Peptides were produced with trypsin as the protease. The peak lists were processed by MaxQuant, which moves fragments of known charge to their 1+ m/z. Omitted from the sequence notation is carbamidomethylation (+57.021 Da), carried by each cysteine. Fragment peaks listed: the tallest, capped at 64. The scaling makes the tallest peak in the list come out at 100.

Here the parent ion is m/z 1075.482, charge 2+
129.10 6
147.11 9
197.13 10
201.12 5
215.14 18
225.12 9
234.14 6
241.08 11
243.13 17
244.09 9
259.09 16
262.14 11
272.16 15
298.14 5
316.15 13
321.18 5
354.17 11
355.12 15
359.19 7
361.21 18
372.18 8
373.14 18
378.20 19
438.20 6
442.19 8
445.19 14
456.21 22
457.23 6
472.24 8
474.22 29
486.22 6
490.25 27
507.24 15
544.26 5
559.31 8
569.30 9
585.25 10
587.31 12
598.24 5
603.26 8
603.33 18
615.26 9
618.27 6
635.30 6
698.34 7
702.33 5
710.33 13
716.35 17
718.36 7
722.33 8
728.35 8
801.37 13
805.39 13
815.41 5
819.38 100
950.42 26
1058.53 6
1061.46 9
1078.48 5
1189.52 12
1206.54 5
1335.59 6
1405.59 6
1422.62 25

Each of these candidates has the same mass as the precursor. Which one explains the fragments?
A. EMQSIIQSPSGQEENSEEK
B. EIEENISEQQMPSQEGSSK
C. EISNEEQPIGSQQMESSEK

Candidate B. The b and y ion matches total 1 for A, 17 for B and 2 for C.

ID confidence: confident
Explained peaks:
y1-H2O: 129.10
y1: 147.11
int(IS): 201.12
a2: 215.14
b2-H2O: 225.12
y2: 234.14
int(EE-H2O): 241.08
b2: 243.13
int(EN): 244.09
int(EE): 259.09
y3: 321.18
b3-H2O: 354.17
int(EEN-H2O): 355.12
b3: 372.18
int(EEN): 373.14
y4: 378.20
int(PSQE): 442.19
int(IEEN): 486.22
y5: 507.24
b5-NH3: 598.24
b5: 615.26
y6-NH3: 618.27
y6: 635.30
b6-H2O: 710.33
y7: 722.33
b6: 728.35
y8-H2O: 801.37
y8: 819.38
y9: 950.42
y10-NH3: 1061.46
y10: 1078.48
y11-NH3: 1189.52
y11: 1206.54
y12: 1335.59
y13-NH3: 1405.59
y13: 1422.62